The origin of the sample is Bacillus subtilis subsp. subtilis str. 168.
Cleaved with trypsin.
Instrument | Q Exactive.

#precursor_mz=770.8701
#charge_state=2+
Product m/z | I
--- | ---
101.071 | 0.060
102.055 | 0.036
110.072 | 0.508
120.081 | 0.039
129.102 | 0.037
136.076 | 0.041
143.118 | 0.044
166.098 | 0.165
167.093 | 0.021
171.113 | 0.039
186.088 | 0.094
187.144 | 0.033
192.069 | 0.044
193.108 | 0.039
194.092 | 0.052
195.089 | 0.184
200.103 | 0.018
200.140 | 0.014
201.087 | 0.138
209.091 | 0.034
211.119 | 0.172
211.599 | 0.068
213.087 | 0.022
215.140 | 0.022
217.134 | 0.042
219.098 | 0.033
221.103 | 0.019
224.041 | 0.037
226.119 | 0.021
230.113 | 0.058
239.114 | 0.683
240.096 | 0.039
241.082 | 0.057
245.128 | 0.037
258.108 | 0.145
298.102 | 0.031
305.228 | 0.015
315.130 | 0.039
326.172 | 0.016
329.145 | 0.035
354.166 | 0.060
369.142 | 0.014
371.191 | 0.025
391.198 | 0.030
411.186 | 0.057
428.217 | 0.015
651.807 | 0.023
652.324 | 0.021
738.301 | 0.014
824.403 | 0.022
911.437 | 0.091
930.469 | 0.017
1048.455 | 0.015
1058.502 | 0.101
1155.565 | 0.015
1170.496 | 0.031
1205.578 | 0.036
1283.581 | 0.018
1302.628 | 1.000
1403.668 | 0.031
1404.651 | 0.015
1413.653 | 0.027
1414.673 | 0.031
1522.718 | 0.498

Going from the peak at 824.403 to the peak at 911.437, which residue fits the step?
Gap 87.034: serine (S), residue mass 87.032.

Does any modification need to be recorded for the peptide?
No.

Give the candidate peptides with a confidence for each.
HTPFFSNYRPQF
Est. probability: 99%

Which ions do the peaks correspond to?
y10 1302.628, b2 239.114, immonium H 110.072, a2 211.119, y8 1058.502, y7 911.437, immonium Q 101.071, internal-PF-CO 217.134, immonium Y 136.076, immonium F 120.081, internal-PF 245.128, y9 1205.578, y11 1403.668, y3 391.198, y6 824.403, internal-PQ 226.119, b2-H2O 221.103